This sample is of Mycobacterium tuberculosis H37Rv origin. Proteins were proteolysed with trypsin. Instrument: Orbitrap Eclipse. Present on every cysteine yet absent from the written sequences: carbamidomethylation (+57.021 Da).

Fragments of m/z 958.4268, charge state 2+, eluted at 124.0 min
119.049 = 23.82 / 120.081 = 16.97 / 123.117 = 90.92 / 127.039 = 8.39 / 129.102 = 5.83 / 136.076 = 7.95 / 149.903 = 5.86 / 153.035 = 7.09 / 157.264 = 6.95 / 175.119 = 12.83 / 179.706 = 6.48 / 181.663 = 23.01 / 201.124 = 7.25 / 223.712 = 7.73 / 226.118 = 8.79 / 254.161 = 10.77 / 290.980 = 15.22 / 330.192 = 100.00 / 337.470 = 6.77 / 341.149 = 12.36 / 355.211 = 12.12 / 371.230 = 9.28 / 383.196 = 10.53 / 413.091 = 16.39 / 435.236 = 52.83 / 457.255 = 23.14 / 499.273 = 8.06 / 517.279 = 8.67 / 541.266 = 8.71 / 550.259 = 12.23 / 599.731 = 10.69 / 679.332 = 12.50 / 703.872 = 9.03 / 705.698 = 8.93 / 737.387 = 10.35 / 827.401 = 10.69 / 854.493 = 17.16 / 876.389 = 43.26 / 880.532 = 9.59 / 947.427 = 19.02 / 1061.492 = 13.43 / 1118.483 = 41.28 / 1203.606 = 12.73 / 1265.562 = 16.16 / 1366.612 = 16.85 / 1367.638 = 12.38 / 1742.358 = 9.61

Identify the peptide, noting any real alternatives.
1) ISSDFTFGNAPNDDPYR (prob. 99%)

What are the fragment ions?
175.119 [y1], 435.236 [y3], 876.389 [y7], 947.427 [y8], 1118.483 [y10], 1265.562 [y11], 201.124 [b2], 550.259 [b5], 1366.612 [b13], 120.081 [imm F], 136.076 [imm Y]

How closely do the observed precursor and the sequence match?
The m/z calculates to 958.4265, so the error is +0.3 ppm.

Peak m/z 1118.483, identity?
The peak at m/z 1118.483 is assigned to y10, which represents the last 10 residues (GNAPNDDPYR), charge 1+.

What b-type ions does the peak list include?
b2, b5 and b13.

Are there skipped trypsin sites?
No missed cleavages.